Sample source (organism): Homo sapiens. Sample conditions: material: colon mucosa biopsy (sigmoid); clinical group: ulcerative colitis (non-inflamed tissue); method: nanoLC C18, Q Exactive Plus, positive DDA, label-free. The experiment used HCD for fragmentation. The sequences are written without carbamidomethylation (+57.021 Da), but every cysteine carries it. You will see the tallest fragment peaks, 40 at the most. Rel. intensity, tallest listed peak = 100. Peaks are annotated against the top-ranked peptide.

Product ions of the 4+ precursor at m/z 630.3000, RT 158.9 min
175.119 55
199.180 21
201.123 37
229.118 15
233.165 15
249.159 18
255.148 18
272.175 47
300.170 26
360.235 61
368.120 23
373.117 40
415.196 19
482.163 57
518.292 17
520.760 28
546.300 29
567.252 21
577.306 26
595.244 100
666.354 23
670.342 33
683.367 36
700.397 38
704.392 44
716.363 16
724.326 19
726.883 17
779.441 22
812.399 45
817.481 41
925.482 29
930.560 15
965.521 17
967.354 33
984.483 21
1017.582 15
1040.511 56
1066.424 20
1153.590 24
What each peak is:
ion	m/z
y1+	175.119
internal LD-CO	201.123
internal LD	229.118
internal IW-CO	272.175
internal IW	300.170
y3+	360.235
b3+	368.120
internal PCD	373.117
internal WLD	415.196
b4+	482.163
y9++	520.760
y5+	546.300
a5+	567.252
y10++	577.306
b5+	595.244
y11++	670.342
y12++	726.883
y7+	812.399
y8+	925.482
b8+	967.354
y9+	1040.511
b9+	1066.424
y10+	1153.590
Peptide candidates:
* DDHNLPCDVIWLDIEHADGKR	firm, 99%
Precursor error: +0.1 ppm
Bonds covered: 13 of 20
Source protein: Neutral alpha-glucosidase AB (GANAB, Q14697)
Measured neutral mass: 2517.171 Da